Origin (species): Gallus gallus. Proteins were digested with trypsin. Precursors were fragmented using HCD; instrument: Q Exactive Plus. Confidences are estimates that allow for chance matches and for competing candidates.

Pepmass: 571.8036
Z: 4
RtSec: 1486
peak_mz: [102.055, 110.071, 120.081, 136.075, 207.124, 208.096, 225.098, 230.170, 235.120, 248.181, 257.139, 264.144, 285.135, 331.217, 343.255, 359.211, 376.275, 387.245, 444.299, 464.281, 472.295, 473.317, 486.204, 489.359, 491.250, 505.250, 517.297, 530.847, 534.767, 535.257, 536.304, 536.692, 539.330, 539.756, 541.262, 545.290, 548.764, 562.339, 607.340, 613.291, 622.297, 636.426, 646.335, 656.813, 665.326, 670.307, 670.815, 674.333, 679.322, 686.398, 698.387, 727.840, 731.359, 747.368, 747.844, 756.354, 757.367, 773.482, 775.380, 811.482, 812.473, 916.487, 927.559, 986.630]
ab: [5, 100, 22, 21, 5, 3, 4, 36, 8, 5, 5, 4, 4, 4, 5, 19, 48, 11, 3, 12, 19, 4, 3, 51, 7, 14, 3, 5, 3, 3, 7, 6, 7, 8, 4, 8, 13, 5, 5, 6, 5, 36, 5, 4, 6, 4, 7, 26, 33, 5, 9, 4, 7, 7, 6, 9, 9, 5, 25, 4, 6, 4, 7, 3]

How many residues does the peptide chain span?
Residues: 15.

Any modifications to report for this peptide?
Yes. To report: a TMT 6/10/11-plex tag on the N-terminus and a TMT 6/10/11-plex tag on K15.

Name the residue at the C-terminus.
Lysine [K].

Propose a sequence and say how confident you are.
* (tmt)-EWETPHSFNPGHFLK(tmt) | very high, 99%

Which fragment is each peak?
102.055 immonium E | 110.071 immonium H | 120.081 immonium F | 207.124 PH-CO internal | 225.098 HS internal | 230.170 cleaved tag | 235.120 PH internal | 257.139 HF-CO internal | 285.135 HF internal | 331.217 a1+ | 359.211 b1+ | 376.275 y1+ | 387.245 y4++ | 464.281 y6++ | 486.204 HSFN internal | 489.359 y2+ | 505.250 b6++ | 517.297 a2+ | 539.756 b7-H2O++ | 545.290 b2+ | 548.764 b7++ | 613.291 b8-H2O++ | 622.297 b8++ | 636.426 y3+ | 646.335 a3+ | 670.307 b9-H2O++ | 670.815 b9-NH3++ | 674.333 b3+ | 679.322 b9++ | 727.840 b10++ | 747.844 b11-NH3++ | 756.354 b11++ | 757.367 b4-H2O+ | 773.482 y4+ | 775.380 b4+ | 927.559 y6+

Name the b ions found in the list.
b1, b2, b3, b4, b6, b7, b8, b9, b10 and b11.

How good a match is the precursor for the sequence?
Calculated m/z: 571.8033; error: +0.5 ppm.